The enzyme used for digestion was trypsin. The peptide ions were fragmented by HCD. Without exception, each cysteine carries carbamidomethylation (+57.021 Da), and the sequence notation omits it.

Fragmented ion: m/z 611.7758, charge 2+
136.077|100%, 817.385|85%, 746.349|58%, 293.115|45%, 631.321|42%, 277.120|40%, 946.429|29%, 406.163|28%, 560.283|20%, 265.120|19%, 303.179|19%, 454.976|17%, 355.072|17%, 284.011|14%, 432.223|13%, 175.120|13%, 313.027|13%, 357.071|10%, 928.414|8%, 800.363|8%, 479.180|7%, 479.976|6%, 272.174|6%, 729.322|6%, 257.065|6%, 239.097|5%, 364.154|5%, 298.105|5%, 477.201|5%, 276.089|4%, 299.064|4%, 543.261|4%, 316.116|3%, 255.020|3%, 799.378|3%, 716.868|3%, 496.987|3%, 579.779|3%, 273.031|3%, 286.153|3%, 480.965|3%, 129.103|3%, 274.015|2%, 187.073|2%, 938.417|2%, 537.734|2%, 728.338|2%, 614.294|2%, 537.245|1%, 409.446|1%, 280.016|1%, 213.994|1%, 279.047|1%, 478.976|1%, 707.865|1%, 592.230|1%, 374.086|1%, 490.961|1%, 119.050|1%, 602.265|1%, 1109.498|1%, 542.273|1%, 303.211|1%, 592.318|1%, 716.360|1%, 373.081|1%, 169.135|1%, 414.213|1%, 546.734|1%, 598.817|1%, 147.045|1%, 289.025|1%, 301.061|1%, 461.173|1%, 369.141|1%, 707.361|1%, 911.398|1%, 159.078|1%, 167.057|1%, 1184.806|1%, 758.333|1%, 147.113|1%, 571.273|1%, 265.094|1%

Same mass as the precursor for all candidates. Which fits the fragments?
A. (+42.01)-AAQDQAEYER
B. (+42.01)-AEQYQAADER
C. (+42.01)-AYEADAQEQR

Candidate C: (+42.01)-AYEADAQEQR. Match counts for b and y ions: 2 for A, 2 for B and 13 for C.

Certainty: confident, 99%
Fragment ions:
136.08,Imm-Y
159.08,internal AD-CO
175.12,y1
187.07,internal AD
265.12,internal YE-CO
277.12,b2
286.15,y2-NH3
293.12,internal YE
298.11,internal EAD-H2O
303.18,y2
316.12,internal EAD
364.15,internal YEA
406.16,b3
414.21,y3-H2O
432.22,y3
477.20,b4
479.18,internal YEAD
542.27,y4-H2O
543.26,y4-NH3
546.73,y9-NH3 2+
560.28,y4
592.23,b5
614.29,y5-NH3
631.32,y5
728.34,y6-H2O
729.32,y6-NH3
746.35,y6
799.38,y7-H2O
800.36,y7-NH3
817.39,y7
928.41,y8-H2O
946.43,y8
1109.50,y9